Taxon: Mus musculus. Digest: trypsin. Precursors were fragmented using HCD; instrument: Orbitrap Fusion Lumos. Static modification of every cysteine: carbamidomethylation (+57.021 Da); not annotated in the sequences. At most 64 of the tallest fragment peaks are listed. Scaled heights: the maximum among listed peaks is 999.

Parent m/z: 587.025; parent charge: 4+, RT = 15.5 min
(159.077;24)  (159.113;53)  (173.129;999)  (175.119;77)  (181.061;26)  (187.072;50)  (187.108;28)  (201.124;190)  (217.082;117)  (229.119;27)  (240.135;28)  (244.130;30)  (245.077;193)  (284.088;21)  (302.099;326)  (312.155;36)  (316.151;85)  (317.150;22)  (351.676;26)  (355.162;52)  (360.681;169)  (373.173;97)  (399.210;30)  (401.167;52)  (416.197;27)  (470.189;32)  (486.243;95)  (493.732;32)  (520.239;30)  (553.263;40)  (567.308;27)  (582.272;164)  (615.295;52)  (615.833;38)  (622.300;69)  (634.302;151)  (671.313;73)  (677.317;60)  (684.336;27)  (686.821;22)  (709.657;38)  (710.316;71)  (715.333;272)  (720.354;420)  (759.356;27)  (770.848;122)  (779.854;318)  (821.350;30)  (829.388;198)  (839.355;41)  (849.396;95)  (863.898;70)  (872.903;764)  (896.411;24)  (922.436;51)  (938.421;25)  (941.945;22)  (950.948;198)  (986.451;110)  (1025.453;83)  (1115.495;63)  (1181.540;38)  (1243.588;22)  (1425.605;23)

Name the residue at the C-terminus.
Arginine [R].

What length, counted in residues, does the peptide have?
It contains 21 residues.

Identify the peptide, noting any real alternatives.
SLDEGVSVEGEKEHEPHSSHR, 0.99

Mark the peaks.
173.129 is a2 | 872.903 is y15^2 | 720.354 is y6 | 302.099 is internal DEG | 779.854 is y13^2 | 715.333 is y12^2 | 829.388 is y14^2 | 950.948 is y17^2 | 245.077 is internal DE | 201.124 is b2 | 360.681 is y6^2 | 582.272 is y15^3 | 634.302 is y17^3 | 770.848 is y13-18^2 | 217.082 is internal DE-28 | 986.451 is y8 | 373.173 is internal EGVS | 849.396 is y7 | 486.243 is y4 | 316.151 is b3 | 175.119 is y1 | 671.313 is b13-18^2 | 863.898 is y15-18^2 | 622.300 is y10^2 | 1115.495 is y9 | 677.317 is y18^3 | 159.113 is internal VS-28 | 401.167 is internal DEGV | 615.295 is y16^3 | 922.436 is y16^2 | 187.072 is internal EG | 553.263 is y14^3 | 312.155 is y5^2 | 493.732 is y8^2 | 399.210 is y3 | 244.130 is internal GVS | 520.239 is y13^3 | 187.108 is internal VS | 229.119 is internal LD | 416.197 is y7-18^2 | 351.676 is y6-18^2 | 159.077 is internal EG-28 | 941.945 is y17-18^2 | 686.821 is y11^2 | 1243.588 is y10 | 284.088 is internal DEG-18

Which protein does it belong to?
Voltage-dependent R-type calcium channel subunit alpha-1E (Cacna1e, Q61290), residues 948 to 968.

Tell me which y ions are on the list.
y1, y3, y4, y5, y6, y7, y8, y9, y10, y11, y12, y13, y14, y15, y16, y17 and y18.